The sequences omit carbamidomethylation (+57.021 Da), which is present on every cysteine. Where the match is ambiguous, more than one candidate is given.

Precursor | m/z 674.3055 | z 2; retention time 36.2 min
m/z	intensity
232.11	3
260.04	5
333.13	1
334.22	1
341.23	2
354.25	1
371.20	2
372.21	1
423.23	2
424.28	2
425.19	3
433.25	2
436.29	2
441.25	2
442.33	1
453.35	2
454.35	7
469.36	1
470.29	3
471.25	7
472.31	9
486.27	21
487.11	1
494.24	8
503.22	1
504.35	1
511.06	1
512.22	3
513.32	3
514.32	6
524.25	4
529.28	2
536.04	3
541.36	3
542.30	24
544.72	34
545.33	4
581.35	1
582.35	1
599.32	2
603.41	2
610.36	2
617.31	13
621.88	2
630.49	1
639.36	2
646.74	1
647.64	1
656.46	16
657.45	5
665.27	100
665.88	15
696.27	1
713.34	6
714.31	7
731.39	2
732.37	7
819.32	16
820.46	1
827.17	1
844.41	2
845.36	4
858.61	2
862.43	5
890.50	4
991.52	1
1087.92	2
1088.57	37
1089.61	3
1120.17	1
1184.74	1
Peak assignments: 486.27 [y4], 617.31 [y5 +M], 732.37 [y6 +D], 819.32 [y7 +S], 890.50 [y8 +A], 1088.57 [y10 +PT], 544.72 [y10 2+], 610.36 [y11 2+ +M], 260.04 [b2 +QM], 731.39 [b7], 862.43 [b8 +M], 512.22 [b5-NH3], 713.34 [b7-H2O], 844.41 [b8-H2O], 845.36 [b8-NH3], 232.11 [a2], 665.27 [prec-H2O 2+], 487.11 [y4 isotope], 820.46 [y7 isotope], 1089.61 [y10 isotope]
Interpretation: QMPTASDMPQNK (99%)
PTMs: none; Chemical formula: C54H90N16O20S2; Theoretical neutral mass: 1346.5959 Da; Error: +0.4 ppm; Matched intensity: 60%; Backbone bonds with an ion: 7 of 11; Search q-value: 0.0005; Species: Bacillus subtilis

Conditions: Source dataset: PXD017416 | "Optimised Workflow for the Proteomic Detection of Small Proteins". Organism(s): Bacillus subtilis subsp. subtilis str. 168. Recorded for this sample: strain: 168 trp+; material: cells; extract: trypsin digest; method: LTQ Orbitrap Elite, CID. The proteins underwent trypsin digestion. Peptides were fragmented with CID. Fragments were measured at unit resolution, so match them within 0.5 m/z.